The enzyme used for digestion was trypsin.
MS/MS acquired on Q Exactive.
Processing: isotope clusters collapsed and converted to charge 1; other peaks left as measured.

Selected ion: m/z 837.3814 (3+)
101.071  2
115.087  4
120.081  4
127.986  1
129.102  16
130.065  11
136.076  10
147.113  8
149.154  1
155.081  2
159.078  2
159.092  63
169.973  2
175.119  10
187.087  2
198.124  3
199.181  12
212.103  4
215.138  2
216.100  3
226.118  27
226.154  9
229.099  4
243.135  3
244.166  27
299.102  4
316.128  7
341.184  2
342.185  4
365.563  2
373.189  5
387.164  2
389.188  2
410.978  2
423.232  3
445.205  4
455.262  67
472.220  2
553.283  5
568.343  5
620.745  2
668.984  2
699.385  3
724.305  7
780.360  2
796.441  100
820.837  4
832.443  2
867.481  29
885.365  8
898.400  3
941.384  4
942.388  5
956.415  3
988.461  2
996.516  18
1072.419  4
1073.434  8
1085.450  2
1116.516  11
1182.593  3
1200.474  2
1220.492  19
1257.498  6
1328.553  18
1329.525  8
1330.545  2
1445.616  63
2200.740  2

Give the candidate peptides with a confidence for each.
KPEDWNDAEDGAWEAPMIPNPK (very high, 99%)

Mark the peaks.
796.441: y7; 455.262: y4; 159.092: immonium W; 867.481: y8; 244.166: y2; 996.516: y9; 1328.553: b12; 129.102: y1-18; 226.154: b2; 885.365: b7; 147.113: y1; 316.128: int. WE; 1257.498: b11; 553.283: int. PMIPN; 568.343: y5; 212.103: int. PN; 342.185: int. PMI; 229.099: int. PM; 956.415: b8; 699.385: y6; 1182.593: y10; 1085.450: b9; 1200.474: b10; 387.164: int. AWE; 341.184: y3-17; 620.745: b11-17^2

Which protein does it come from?
Calreticulin (Tb08.10K10.160, Q57YU3), residues 251 to 272.

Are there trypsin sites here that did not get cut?
Missed cleavages: none.

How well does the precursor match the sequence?
The m/z calculates to 837.3813, so the error is +0.2 ppm.

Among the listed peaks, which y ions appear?
y1, y2, y4, y5, y6, y7, y8, y9 and y10.